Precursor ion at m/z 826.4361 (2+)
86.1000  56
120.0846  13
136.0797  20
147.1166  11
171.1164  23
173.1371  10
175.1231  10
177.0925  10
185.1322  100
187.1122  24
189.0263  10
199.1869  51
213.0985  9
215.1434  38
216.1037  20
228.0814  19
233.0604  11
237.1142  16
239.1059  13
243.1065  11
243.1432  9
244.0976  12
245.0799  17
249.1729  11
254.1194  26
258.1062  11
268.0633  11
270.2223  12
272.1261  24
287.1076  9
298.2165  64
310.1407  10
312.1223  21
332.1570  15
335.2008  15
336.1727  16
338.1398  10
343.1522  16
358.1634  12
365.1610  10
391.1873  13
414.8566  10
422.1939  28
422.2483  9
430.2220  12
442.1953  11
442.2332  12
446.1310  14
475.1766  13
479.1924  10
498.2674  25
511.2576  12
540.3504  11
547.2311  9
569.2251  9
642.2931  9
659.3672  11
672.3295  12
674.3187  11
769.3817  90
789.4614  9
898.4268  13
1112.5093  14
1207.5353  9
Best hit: IAIIEDVEPSSYSTK, probability 99%
Precursor error: +13.6 ppm
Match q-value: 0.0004
Observed mass: 1650.858 Da
Peak labels:
ion	m/z
b2	185.1322
y7	769.3817
b3	298.2165
imm L/I	86.1000
internal PSS-H2O	254.1194
y4	498.2674
internal PSS	272.1261
imm Y	136.0797
y3	335.2008
y10	1112.5093
y8	898.4268
internal IED	358.1634
a3	270.2223
y6	672.3295
b5	540.3504
y1	147.1166
internal SSY	338.1398

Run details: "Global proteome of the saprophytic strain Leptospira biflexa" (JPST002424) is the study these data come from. Recorded for this sample: organism: Leptospira biflexa; strain: serovar Patoc strain Patoc 1 (Paris); fraction: gel section 9. Enzymatic digestion was performed using trypsin. The data come from Q Exactive.